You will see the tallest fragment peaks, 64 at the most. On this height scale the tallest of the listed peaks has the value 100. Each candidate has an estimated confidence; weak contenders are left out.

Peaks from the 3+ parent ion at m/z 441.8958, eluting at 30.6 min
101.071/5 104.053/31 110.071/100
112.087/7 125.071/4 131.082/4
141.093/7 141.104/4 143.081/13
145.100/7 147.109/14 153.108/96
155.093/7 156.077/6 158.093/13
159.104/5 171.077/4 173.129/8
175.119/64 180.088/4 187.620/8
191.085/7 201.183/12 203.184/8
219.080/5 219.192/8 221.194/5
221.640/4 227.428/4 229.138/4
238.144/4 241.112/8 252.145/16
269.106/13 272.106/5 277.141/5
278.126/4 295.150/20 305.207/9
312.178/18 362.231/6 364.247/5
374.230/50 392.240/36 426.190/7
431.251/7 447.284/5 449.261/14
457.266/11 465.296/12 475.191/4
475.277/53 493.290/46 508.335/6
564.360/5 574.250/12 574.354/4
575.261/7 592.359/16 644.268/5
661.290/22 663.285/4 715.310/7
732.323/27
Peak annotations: 104.053 = M immonium; 110.071 = H immonium; 112.087 = R-NH3 immonium; 158.093 = y1-NH3; 175.119 = y1; 191.085 = internal SM-CO; 219.080 = internal SM; 241.112 = internal MH-CO; 269.106 = internal MH; 295.150 = y2-NH3; 312.178 = y2; 364.247 = a1; 392.240 = b1; 426.190 = y3-NH3; 465.296 = a2; 475.277 = b2-H2O; 493.290 = b2; 564.360 = a3; 574.250 = y4; 574.354 = b3-H2O; 592.359 = b3; 644.268 = y5-NH3; 661.290 = y5; 715.310 = y6-NH3; 732.323 = y6
Rank 1: (+304.21)-STVASMMHR, 99%
Modified residues: an iTRAQ 8-plex tag on the N-terminus
Mass error: -6.5 ppm
Backbone bonds with an ion: 7 of 8
Observed mass: 1322.666 Da

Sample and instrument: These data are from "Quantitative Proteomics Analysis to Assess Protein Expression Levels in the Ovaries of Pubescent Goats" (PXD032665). Derived from Capra hircus. The sample: strain: Anhui white goat; material: ovary; itraq mix: prepubertal and pubertal ovaries. Protease: trypsin. Instrument for these spectra: Q Exactive HF.